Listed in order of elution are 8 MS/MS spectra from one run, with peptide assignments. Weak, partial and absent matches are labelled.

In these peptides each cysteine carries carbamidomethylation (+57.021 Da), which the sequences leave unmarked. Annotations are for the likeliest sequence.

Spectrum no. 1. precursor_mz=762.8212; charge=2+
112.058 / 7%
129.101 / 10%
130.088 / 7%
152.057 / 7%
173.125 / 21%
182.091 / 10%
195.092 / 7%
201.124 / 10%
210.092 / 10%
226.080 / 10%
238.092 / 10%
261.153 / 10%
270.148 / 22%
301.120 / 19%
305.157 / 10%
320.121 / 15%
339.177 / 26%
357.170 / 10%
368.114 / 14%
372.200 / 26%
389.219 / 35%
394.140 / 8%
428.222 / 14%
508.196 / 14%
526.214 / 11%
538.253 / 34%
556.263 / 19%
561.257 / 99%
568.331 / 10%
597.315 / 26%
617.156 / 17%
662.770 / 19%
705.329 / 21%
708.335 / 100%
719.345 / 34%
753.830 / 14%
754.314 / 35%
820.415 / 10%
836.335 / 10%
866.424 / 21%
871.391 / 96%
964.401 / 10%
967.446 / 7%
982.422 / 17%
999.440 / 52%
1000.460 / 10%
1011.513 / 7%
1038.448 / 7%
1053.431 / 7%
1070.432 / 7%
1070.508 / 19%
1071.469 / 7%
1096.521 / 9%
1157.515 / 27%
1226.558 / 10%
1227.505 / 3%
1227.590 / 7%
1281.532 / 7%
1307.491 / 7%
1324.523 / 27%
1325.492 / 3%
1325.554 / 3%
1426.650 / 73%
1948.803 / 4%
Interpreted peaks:
- 261.153: y2 +NK
- 389.219: y3 +Q
- 561.257: y5 +GD
- 708.335: y6 +F
- 871.391: y7 +Y
- 999.440: y8 +Q
- 1070.508: y9 +A
- 1157.515: y10 +S
- 1324.523: y11 +S[+79.9663]
- 662.770: y11++
- 201.124: b2 +SI
- 129.101: y1-H2O
- 130.088: y1-NH3
- 982.422: y8-NH3
- 1226.558: y11-H3PO4
- 1307.491: y11-NH3
- 270.148: b3-H3PO4
- 357.170: b4-H3PO4
- 428.222: b5-H3PO4
- 556.263: b6-H3PO4
- 719.345: b7-H3PO4
- 1038.448: b10-H3PO4
- 753.830: parent-H2O++
- 754.314: parent-NH3++
Putative IDs:
#1 SIS[+79.9663]SAQYFGDQNK, probability 0.95
Calculated mass: 1523.6294 Da; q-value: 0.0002

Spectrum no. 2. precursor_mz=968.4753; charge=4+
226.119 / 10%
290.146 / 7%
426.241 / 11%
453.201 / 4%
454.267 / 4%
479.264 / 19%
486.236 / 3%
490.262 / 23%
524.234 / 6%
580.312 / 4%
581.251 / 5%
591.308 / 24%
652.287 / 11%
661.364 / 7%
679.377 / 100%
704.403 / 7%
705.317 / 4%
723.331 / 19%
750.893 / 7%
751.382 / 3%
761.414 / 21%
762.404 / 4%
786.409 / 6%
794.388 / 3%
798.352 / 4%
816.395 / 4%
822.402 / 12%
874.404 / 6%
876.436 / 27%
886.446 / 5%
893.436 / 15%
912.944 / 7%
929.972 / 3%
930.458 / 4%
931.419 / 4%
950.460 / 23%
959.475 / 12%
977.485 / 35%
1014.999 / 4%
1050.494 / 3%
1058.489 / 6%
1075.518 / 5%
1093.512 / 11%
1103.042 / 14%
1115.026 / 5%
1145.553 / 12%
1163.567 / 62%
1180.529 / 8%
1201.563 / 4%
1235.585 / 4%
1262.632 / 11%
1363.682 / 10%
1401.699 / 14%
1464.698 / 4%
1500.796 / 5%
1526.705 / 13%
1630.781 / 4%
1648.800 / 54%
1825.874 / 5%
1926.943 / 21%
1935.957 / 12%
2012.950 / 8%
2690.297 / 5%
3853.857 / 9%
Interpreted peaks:
- 290.146: y2 +DR
- 679.377: y5 +LYL
- 1201.563: y11
- 1401.699: y13 +SL
- 750.893: y14++ +V
- 886.446: y16++ +RD
- 591.308: y16+++
- 929.972: y17++ +S
- 2012.950: b18
- 1050.494: b19++ +S
- 1235.585: b22++ +RDV
- 661.364: y5-H2O
Putative IDs:
#1 MS[+79.9663]VGLKVSAFLHPTLALS[+79.9663]SRDVSLSSSSSSLYLDR, probability 0.15
#2 MS[+79.9663]VGLKVSAFLHPTLALSS[+79.9663]RDVSLSSSSSSLYLDR, probability 0.10
#3 MS[+79.9663]VGLKVS[+79.9663]AFLHPTLALSSRDVSLSSSSSSLYLDR, probability 0.10
#4 MSVGLKVS[+79.9663]AFLHPTLALS[+79.9663]SRDVSLSSSSSSLYLDR, probability 0.05
Positional isomers that this scan does not fully resolve.

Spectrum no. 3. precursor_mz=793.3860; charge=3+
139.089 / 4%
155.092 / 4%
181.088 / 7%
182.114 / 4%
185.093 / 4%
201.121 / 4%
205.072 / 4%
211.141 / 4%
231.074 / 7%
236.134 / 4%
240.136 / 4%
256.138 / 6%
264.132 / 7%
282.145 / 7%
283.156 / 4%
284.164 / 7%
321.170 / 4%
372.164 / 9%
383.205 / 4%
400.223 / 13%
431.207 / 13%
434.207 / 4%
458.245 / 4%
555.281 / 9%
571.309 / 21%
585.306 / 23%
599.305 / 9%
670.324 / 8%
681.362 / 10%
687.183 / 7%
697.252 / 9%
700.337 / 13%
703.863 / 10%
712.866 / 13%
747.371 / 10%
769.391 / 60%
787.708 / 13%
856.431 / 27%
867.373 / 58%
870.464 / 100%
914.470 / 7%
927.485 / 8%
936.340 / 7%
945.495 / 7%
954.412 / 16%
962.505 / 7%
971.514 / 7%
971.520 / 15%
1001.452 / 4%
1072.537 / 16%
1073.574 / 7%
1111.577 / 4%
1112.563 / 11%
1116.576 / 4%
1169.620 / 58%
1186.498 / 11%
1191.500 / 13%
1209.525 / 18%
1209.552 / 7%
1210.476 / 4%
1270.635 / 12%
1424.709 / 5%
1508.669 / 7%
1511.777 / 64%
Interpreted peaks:
- 571.309: y5
- 870.464: y8 +PTT
- 971.514: y9 +T
- 1169.620: y11 +PT
- 585.306: y11++
- 712.866: y14++ +PGT
- 1511.777: y15 +S
- 201.121: b2 +SL
- 697.252: b6
- 867.373: b8 +AV
- 954.412: b9 +S
- 1209.525: b12 +PGT
- 1508.669: b15 +PTT
- 703.863: y14-H2O++
- 747.371: y15-H2O++
- 284.164: b3-H3PO4
- 670.324: b7-H3PO4
- 769.391: b8-H3PO4
- 856.431: b9-H3PO4
- 1191.500: b12-H2O
- 787.708: parent-NH3+++
- 185.093: int. SP
- 240.136: int. PAA
- 599.305: int. PTTPTT
Putative IDs:
#1 SLT[+79.9663]M[+15.9949]PAAVSPGTPTTPTTPTTPR, probability 0.50
#2 S[+79.9663]LTM[+15.9949]PAAVSPGTPTTPTTPTTPR, probability 0.40
Positional isomers that this scan does not fully resolve.

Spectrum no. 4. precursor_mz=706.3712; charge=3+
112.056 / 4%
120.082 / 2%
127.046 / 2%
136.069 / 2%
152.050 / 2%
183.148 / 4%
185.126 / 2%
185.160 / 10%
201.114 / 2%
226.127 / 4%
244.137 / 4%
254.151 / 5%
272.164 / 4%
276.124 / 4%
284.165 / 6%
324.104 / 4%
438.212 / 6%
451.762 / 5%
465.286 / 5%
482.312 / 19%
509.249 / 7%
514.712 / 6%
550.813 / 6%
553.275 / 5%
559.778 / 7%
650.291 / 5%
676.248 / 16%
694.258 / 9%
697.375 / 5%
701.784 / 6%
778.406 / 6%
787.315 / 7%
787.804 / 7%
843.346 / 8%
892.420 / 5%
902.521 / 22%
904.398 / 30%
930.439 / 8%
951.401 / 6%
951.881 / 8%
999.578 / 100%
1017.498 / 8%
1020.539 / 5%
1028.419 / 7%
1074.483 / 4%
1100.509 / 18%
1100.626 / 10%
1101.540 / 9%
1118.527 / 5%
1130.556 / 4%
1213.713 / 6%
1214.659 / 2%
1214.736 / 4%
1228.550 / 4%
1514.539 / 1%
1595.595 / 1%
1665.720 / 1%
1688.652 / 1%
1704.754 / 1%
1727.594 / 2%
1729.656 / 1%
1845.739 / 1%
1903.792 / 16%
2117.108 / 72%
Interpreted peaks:
- 482.312: y4
- 902.521: y8
- 451.762: y8++
- 999.578: y9 +P
- 1100.626: y10 +T
- 550.813: y10++
- 1213.713: y11 +I
- 324.104: b2 +RS[+79.9663]
- 694.258: b6
- 904.398: b8 +PI
- 509.249: b9++ +I
- 1118.527: b10 +T
- 465.286: y4-NH3
- 226.127: b2-H3PO4
- 438.212: b4-H3PO4
- 676.248: b6-H2O
- 1020.539: b10-H3PO4
- 1100.509: b10-H2O
- 1214.659: b12-H3PO4
- 2117.108: parent
Putative IDs:
#1 RS[+79.9663]PDASPIITPPVSHPPLR, probability 0.98
Calculated mass: 2116.0830 Da

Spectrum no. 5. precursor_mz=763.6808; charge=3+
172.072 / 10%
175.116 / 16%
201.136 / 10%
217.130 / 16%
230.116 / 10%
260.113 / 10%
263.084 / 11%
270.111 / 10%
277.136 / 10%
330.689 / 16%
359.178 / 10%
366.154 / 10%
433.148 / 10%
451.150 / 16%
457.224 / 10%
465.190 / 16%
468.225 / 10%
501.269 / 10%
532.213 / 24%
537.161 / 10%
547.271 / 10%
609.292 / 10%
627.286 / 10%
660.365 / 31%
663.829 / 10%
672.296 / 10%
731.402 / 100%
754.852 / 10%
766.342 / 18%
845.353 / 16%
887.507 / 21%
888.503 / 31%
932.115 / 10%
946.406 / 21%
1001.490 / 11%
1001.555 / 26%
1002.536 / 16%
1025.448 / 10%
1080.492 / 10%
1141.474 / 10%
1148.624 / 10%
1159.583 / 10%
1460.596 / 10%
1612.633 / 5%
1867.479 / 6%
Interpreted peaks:
- 175.116: y1 +R
- 660.365: y6
- 330.689: y6++
- 731.402: y7 +A
- 887.507: y9 +GV
- 1001.555: y10 +N
- 501.269: y10++
- 1148.624: y11 +F
- 451.150: b4
- 532.213: b5-H2O
- 845.353: b8-H2O
- 946.406: b9-H3PO4
- 1612.633: b15-NH3
- 172.072: int. NG
Putative IDs:
#1 DM[+15.9949]STVQNAT[+79.9663]PFNGVAPSTTVR, probability 0.70
#2 DM[+15.9949]S[+79.9663]TVQNATPFNGVAPSTTVR, probability 0.10
#3 DM[+15.9949]ST[+79.9663]VQNATPFNGVAPSTTVR, probability 0.05
Positional isomers that this scan does not fully resolve.

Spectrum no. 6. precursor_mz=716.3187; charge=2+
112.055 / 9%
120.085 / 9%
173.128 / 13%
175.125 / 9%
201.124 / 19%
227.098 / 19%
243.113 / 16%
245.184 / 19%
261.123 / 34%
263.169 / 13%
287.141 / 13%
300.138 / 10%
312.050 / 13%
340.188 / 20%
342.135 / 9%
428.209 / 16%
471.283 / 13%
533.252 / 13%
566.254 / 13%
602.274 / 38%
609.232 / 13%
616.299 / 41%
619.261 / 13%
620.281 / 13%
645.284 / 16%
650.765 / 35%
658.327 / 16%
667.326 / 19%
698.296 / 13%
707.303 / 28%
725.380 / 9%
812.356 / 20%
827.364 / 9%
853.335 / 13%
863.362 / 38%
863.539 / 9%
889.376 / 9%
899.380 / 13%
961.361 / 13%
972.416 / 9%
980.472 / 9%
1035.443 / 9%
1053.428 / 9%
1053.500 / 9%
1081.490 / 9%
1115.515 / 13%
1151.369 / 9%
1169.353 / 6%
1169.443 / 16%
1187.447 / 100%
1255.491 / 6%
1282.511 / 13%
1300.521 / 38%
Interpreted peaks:
- 245.184: y2 +LI
- 471.283: y4 +PE
- 812.356: y7 +SS[+79.9663]S
- 899.380: y8 +S
- 201.124: b2 +TV
- 533.252: b6
- 620.281: b7 +S
- 961.361: b10 +SS[+79.9663]S
- 1187.447: b12 +PE
- 1300.521: b13 +L
- 428.209: b5-H2O
- 602.274: b7-H2O
- 863.362: b10-H3PO4
- 1169.443: b12-H2O
- 1282.511: b13-H2O
- 173.128: a2
- 667.326: parent-H3PO4++
- 707.303: parent-H2O++
- 340.188: int. PEL
Putative IDs:
#1 TVSGTSSSS[+79.9663]SPELI, probability 0.35
#2 TVSGTSSSSS[+79.9663]PELI, probability 0.25
#3 TVSGTSSS[+79.9663]SSPELI, probability 0.15
#4 TVSGTSS[+79.9663]SSSPELI, probability 0.05
Positional isomers that this scan does not fully resolve.

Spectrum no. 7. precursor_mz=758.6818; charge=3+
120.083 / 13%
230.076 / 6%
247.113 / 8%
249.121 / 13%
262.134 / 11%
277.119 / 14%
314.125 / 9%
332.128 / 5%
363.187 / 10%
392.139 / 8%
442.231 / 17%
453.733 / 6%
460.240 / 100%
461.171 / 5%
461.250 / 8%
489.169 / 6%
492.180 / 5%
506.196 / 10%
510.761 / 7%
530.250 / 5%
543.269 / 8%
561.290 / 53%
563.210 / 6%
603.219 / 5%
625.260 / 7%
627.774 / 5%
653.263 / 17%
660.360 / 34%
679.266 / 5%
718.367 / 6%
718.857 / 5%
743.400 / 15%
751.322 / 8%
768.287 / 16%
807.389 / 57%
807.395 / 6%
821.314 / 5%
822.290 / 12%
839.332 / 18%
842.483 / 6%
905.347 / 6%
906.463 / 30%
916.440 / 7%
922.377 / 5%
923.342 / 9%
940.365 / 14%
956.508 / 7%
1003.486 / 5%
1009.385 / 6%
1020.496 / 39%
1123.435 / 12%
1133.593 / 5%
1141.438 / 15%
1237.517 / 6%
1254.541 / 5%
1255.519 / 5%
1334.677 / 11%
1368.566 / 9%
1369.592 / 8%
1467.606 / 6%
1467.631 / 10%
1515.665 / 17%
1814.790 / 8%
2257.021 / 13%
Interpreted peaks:
- 363.187: y3 +TDK
- 460.240: y4 +P
- 561.290: y5 +T
- 660.360: y6 +V
- 807.389: y7 +M[+15.9949]
- 906.463: y8 +V
- 453.733: y8++
- 1020.496: y9 +N
- 510.761: y9++
- 1133.593: y10 +L
- 1334.677: y12 +SN
- 718.367: y13++ +T
- 277.119: b2 +FE
- 392.139: b3 +D
- 506.196: b4 +N
- 653.263: b5 +F
- 768.287: b6 +D
- 839.332: b7 +A
- 940.365: b8 +T
- 1141.438: b10 +SN
- 1254.541: b11 +L
- 1368.566: b12 +N
- 1467.631: b13 +V
- 1814.790: b16 +M[+15.9949]VT
- 442.231: y4-H2O
- 543.269: y5-H2O
- 743.400: y7-CH4SO
- 956.508: y9-CH4SO
- 1003.486: y9-NH3
- 489.169: b4-NH3
- 821.314: b7-H2O
- 822.290: b7-NH3
- 923.342: b8-NH3
- 1009.385: b9-H2O
- 1123.435: b10-H2O
- 1237.517: b11-NH3
- 249.121: a2
- 625.260: a5
- 230.076: int. DN
- 247.113: int. VM[+15.9949]
- 120.083: immonium F
Putative IDs:
#1 FEDNFDATSNLNVM[+15.9949]VTPTDK, probability 0.99
Calculated mass: 2273.0158 Da; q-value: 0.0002

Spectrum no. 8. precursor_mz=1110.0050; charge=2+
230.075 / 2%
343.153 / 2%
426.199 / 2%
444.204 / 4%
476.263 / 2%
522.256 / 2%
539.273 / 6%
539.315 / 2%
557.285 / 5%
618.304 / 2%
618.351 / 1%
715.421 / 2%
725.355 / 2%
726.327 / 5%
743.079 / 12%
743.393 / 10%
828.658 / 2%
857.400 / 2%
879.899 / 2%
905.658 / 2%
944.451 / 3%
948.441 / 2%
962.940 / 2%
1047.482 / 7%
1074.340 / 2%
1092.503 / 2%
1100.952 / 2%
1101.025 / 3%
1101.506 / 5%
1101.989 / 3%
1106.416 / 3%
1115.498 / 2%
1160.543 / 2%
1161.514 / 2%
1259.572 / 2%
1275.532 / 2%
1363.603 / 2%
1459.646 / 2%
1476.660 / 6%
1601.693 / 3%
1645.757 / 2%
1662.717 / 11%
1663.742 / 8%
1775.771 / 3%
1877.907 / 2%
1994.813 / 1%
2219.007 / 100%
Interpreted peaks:
- 618.304: y6
- 1160.543: y11
- 1476.660: y14 +NSD
- 1662.717: y15 +W
- 1775.771: y16 +L
- 230.075: b2 +DN
- 343.153: b3 +L
- 444.204: b4 +T
- 557.285: b5 +L
- 857.400: b7 +WN
- 944.451: b8 +S
- 1601.693: b14
- 1459.646: y14-NH3
- 879.899: y16-NH3++
- 426.199: b4-H2O
- 539.273: b5-H2O
- 725.355: b6-H2O
- 726.327: b6-NH3
- 1101.025: parent-H2O++
- 1101.506: parent-NH3++
Putative IDs:
#1 DNLTLWNSDINDEAGGDEIK, probability 0.90
Calculated mass: 2218.0026 Da; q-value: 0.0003

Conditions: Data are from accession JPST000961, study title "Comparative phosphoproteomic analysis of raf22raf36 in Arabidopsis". The sample under study is from Arabidopsis thaliana. Phosphopeptide-enriched protein digests from Arabidopsis plants analysed by LC-MS/MS on a TripleTOF 5600. The peptides come from proteins digested with trypsin. The instrument used was TripleTOF 5600.